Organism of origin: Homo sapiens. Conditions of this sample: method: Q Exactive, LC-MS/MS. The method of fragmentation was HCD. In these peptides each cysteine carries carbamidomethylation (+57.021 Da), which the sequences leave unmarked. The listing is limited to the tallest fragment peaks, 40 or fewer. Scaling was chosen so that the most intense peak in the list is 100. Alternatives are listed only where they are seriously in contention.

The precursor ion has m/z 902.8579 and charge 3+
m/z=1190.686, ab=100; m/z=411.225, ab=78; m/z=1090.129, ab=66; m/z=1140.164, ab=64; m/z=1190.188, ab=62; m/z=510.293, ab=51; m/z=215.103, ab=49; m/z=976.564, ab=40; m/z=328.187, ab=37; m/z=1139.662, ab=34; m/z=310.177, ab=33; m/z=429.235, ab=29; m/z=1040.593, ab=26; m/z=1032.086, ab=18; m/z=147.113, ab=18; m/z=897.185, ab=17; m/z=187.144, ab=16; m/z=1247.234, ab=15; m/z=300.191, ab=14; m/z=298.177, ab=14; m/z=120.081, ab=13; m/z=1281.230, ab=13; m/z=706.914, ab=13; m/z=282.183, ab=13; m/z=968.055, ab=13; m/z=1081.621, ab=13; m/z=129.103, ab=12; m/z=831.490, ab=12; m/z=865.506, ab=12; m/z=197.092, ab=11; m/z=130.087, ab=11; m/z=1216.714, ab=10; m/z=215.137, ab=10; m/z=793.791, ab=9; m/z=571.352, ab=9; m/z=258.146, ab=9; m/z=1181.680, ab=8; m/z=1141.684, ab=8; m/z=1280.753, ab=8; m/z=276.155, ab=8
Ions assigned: 129.103 -> y(1)-18 | 130.087 -> y(1)-17 | 147.113 -> y(1) | 187.144 -> TL-28 internal | 197.092 -> b(2)-18 | 215.103 -> b(2) | 215.137 -> TL internal | 258.146 -> y(2)-18 | 276.155 -> y(2) | 300.191 -> a(3) | 310.177 -> b(3)-18 | 328.187 -> b(3) | 411.225 -> b(4)-18 | 429.235 -> b(4) | 510.293 -> b(5)-18 | 571.352 -> y(10)(2+) | 706.914 -> y(12)(2+) | 793.791 -> y(21)(3+) | 831.490 -> y(22)(3+) | 897.185 -> precursor-17(3+) | 968.055 -> y(17)-17(2+) | 976.564 -> y(17)(2+) | 1032.086 -> y(18)-17(2+) | 1040.593 -> y(18)(2+) | 1081.621 -> y(19)-17(2+) | 1090.129 -> y(19)(2+) | 1139.662 -> y(20)(2+) | 1140.164 -> y(20)(2+) 13C | 1181.680 -> y(21)-17(2+) | 1190.188 -> y(21)(2+) | 1190.686 -> y(21)(2+) 13C
Match: [+42.0106]-ATLTVVQPLTLDRDVARAIELLEK
Est. probability: 90%
Alternatives: none
Formula: C120H208N32O38
Calculated monoisotopic mass: 2705.5327 Da
Matched intensity: 89%
Bond coverage: 10 of 23
Protein match: Protein lin-7 homolog A (LIN7A, O14910)
Location: 15-38
Protein's organism: Homo sapiens